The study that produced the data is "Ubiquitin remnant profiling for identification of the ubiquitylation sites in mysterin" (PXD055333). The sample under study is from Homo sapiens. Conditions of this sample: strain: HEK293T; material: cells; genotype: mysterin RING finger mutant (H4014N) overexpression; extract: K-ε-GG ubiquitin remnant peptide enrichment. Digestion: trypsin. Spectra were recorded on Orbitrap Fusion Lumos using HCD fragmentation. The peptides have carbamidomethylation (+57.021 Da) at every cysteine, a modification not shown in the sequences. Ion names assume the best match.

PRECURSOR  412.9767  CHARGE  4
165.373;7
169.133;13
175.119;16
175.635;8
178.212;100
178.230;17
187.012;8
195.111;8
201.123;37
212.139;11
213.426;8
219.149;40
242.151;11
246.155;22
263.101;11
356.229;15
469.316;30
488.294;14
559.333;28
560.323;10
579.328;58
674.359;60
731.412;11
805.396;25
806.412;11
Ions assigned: {"175.12": "y(1)", "246.16": "y(2)", "488.29": "y(3)", "559.33": "y(4)", "674.36": "y(5)", "805.40": "y(6)", "356.23": "b(3)", "469.32": "b(4)", "731.41": "b(6)"}
Proposed peptides: {"KVQIFDLMDAK(+114.04)AR": "99%"}
Modifications: a diglycine remnant of ubiquitin on K11
Chemical formula: C72H121N21O21S
Calculated monoisotopic mass: 1647.8767 Da
Intensity explained: 38%
Backbone bonds with an ion: 9 of 12
Taxon: Homo sapiens
Observed mass: 1647.878 Da